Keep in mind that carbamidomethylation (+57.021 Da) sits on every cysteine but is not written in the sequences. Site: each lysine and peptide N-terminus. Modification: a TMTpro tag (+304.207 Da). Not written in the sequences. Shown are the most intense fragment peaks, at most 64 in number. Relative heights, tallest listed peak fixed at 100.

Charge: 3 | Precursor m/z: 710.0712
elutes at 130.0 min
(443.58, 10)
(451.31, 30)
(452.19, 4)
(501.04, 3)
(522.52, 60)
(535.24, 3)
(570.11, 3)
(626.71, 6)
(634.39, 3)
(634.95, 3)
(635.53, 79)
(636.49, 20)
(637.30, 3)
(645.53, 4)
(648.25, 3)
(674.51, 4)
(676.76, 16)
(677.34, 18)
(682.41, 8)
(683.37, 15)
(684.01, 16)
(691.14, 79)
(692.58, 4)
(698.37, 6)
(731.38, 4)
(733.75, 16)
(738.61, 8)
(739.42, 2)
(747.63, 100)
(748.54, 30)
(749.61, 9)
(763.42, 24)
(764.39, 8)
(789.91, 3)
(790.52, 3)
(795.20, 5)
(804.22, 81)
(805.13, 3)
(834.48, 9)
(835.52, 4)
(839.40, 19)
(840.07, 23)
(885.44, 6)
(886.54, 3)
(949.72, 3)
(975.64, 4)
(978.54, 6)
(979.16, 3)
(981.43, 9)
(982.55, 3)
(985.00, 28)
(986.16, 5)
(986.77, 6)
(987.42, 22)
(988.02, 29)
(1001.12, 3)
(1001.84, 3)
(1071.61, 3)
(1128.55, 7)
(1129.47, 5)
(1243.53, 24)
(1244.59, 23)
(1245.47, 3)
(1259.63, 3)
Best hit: TELDAFFDHLLAK
Confidence in the match: 0.99
Close rivals: none in contention
Monoisotopic mass: 2127.1861 Da | Intensity explained: 69% | Backbone bonds with an ion: 10 of 12 | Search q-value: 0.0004 | Protein: Secretagogin (Scgn, Q91WD9) | Protein positions: 35-47
Fragment ions:
451.31,y(1)
522.52,y(2)
635.53,y(3)
748.54,y(4)
443.58,y(5)^2
501.04,y(6)^2
683.37,y(9)^2
535.24,b(2)
763.42,b(4)
834.48,b(5)
981.43,b(6)
1128.55,b(7)
1243.53,b(8)
691.14,b(9)^2
747.63,b(10)^2
804.22,b(11)^2
839.40,b(12)^2
452.19,y(1) M+1
636.49,y(3) M+1
749.61,y(4) M+1
764.39,b(4) M+1
835.52,b(5) M+1
982.55,b(6) M+1
1129.47,b(7) M+1
1244.59,b(8) M+1

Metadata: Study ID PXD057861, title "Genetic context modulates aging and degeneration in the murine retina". Organism(s): Mus musculus. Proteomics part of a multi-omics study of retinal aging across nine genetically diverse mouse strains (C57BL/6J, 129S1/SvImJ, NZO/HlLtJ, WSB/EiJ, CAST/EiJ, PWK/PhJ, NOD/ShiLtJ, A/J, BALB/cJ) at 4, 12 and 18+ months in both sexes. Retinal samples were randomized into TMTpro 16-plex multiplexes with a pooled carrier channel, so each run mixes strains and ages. Experimental condition: material: retina; mixed conditions: nine mouse strains at 4, 12 and 18 months, both sexes, plus pooled carrier channel. The protease used was trypsin. Fragment spectra were generated by CID and measured on Orbitrap Eclipse. Fragment m/z values are accurate only to about 0.5.